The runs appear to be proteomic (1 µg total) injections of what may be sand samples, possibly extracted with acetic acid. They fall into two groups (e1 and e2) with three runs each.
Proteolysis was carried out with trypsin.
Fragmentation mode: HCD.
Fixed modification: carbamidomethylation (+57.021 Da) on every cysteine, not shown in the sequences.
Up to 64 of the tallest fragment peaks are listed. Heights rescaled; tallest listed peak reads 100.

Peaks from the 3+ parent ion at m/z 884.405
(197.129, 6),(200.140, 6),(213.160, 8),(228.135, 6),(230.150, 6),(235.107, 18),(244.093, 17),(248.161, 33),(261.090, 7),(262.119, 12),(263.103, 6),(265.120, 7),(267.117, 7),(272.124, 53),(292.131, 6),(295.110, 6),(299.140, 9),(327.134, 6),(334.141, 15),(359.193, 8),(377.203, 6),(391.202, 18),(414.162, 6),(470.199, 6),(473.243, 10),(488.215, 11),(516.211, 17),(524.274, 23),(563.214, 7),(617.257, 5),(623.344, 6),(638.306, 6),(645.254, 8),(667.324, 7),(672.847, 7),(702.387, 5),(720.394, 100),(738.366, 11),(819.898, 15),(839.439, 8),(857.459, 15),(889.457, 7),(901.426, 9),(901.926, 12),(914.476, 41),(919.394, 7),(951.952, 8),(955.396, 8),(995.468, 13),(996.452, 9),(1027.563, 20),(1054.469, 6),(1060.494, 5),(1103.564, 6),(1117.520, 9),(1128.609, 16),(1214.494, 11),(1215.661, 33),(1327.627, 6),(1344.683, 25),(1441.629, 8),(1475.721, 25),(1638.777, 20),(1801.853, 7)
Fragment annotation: 248.16 = y2 | 377.20 = y3 | 524.27 = y4 | 623.34 = y5 | 720.39 = y6 | 857.46 = y7 | 914.48 = y8 | 1027.56 = y9 | 1128.61 = y10 | 1344.68 = y12 | 672.85 = y12^2 | 1475.72 = y13 | 738.37 = y13^2 | 1638.78 = y14 | 819.90 = y14^2 | 1801.85 = y15 | 901.43 = y15^2 | 951.95 = y16^2 | 995.47 = y17^2 | 272.12 = b3 | 230.15 = y2-18 | 359.19 = y3-18 | 702.39 = y6-18 | 839.44 = y7-18 | 516.21 = b5-17 | 645.25 = b6-17 | 197.13 = internal PV | 235.11 = internal DF-28 | 244.09 = internal NE | 261.09 = internal ME | 262.12 = internal FN | 263.10 = internal DF | 265.12 = internal TY | 267.12 = internal YM-28 | 295.11 = internal YM | 299.14 = internal YY-28 | 327.13 = internal YY | 473.24 = internal PVFE | 901.93 = y15^2 isotope
Potential peptides:
1. VGDFNESTYYMESTLGHPVFETK 0.99
Mods: none
Chemical formula: C119H171N27O40S
Theoretical neutral mass: 2650.1897 Da
Share of listed intensity explained: 74%
Measured neutral mass: 2650.193 Da